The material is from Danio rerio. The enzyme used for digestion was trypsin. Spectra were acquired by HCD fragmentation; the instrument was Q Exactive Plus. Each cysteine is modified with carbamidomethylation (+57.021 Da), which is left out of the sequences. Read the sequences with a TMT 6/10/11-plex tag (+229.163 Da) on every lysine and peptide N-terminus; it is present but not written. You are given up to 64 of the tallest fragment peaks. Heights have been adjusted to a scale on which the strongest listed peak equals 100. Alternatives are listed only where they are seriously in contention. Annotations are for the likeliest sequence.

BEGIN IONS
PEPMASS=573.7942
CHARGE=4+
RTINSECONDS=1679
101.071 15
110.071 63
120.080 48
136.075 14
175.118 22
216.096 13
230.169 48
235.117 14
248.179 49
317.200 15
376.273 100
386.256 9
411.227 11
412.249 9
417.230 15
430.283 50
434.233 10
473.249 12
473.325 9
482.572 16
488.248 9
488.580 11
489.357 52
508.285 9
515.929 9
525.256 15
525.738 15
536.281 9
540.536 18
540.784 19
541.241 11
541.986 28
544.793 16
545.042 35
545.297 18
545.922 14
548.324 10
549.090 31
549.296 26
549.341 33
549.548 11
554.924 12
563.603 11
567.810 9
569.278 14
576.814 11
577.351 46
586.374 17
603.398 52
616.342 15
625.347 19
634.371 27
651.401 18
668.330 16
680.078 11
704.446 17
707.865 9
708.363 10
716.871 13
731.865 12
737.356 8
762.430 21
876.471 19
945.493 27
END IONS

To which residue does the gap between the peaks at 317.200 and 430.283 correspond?
A residue mass of 113.084, that of leucine or isoleucine (L/I), matches the observed gap of 113.083.

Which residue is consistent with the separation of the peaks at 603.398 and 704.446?
The observed gap, 101.048, agrees with the residue mass of threonine (T), 101.048.

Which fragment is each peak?
376.273 y1+, 110.071 immonium H, 603.398 y3+, 489.357 y2+, 430.283 b2+, 230.169 tag ion, 120.080 immonium F, 577.351 b3+, 634.371 b4+, 945.493 b7-H3PO4+, 549.296 precursor-H3PO4++++, 762.430 b5+, 876.471 b6+, 625.347 y9++, 586.374 y3-NH3+, 704.446 y4+, 616.342 y9-H2O++, 101.071 immonium Q, 417.230 y9+++, 317.200 b1+, 235.117 PH internal, 716.871 y11-H3PO4++, 216.096 TN internal, 576.814 y8++, 549.548 precursor-H3PO4++++ iso1, 412.249 y5-H2O++, 508.285 y7++, 567.810 y8-H2O++

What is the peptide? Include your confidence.
SLFGQNS(+79.97)PHSSHTNLK
Posterior probability: 98%

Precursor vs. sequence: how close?
The error is +0.5 ppm relative to the theoretical m/z of 573.7939.

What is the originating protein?
Uncharacterized protein si:ch211-152p11.4 (si:ch211-152p11.4, A0AC58I0W3), residues 144 to 159.

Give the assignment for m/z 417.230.
m/z 417.230 is labelled y9+++, which refers to the last 9 residues (PHSSHTNLK), charge 3+.